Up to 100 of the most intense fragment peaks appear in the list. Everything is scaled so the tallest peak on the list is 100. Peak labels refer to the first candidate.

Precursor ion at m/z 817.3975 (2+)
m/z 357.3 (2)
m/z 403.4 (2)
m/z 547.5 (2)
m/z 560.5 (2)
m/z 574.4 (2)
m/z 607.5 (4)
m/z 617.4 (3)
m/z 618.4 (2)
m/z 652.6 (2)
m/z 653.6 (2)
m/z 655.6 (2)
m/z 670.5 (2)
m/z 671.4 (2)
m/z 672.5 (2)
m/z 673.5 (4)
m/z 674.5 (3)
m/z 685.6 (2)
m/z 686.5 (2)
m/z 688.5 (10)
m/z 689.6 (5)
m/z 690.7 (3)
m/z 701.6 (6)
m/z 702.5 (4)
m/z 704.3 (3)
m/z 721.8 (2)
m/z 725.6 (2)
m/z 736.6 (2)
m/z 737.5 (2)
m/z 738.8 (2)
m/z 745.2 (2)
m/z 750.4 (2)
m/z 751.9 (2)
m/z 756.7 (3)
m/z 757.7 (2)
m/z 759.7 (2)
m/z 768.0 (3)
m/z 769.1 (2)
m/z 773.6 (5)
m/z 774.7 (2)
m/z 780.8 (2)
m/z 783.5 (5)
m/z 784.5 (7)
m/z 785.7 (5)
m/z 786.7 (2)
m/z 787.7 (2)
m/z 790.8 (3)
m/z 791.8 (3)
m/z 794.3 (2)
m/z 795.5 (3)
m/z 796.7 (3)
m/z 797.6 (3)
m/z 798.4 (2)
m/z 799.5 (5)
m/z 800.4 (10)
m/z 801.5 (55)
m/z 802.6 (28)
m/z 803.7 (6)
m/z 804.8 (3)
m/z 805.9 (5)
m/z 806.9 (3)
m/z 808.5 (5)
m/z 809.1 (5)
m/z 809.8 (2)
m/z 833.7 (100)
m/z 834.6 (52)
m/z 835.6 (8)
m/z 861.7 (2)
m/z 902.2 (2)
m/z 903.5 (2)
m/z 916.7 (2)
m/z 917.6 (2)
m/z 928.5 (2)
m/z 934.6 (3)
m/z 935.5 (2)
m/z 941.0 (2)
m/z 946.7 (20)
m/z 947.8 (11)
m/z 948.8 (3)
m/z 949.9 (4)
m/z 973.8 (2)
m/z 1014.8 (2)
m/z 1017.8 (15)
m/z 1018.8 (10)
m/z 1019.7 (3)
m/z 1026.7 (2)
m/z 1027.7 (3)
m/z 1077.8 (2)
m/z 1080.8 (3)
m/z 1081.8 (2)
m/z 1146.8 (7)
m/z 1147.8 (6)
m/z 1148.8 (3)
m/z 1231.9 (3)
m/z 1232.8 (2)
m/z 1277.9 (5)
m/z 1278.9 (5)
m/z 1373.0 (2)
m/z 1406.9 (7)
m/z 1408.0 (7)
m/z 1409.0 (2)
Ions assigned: b3 (357.3), y3 (403.4), y5 (607.5), b5 (617.4), b5 isotope (618.4), b6-H2O (670.5), b6 (688.5), b6 isotope (689.6), a7 (773.6), b7-H2O (783.5), b7-NH3 (784.5), b7-NH3 isotope (785.7), b7 (801.5), b7 isotope (802.6), y7 (833.7), y7 isotope (834.6), y8 (946.7), y8 isotope (947.8), y9 (1017.8), y9 isotope (1018.8), b9 (1027.7), y10 (1146.8), y10 isotope (1147.8), b11 (1231.9), b11 isotope (1232.8), y11 (1277.9), y11 isotope (1278.9), y12 (1406.9), y12 isotope (1408.0)
What it could be: {"VQEMEALPEGFVER": "99%"}
PTMs: none; Molecular formula: C71H112N18O24S; Calculated monoisotopic mass: 1632.7818 Da; Error: -0.8 ppm; Explained intensity: 67%; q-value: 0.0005; Protein: UDP-glycosyltransferases domain-containing protein (SELMODRAFT_15325, D8SFH0); Protein's organism: Selaginella moellendorffii; Precursor neutral mass: 1632.780 Da; Stretches of unproven order: V1-Q2, P8-E9, G10-F11, V12-R14

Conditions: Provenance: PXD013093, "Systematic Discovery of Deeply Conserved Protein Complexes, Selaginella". Material from Selaginella moellendorffii was analysed. Experimental condition: run type: fraction series; material: green tissue; extract: native protein extract, size exclusion chromatography; fraction: SEC fraction 23. Proteolysis: trypsin. The experiment used Orbitrap Fusion Lumos as its mass spectrometer. MS2 resolution: low (0.5 m/z tolerance).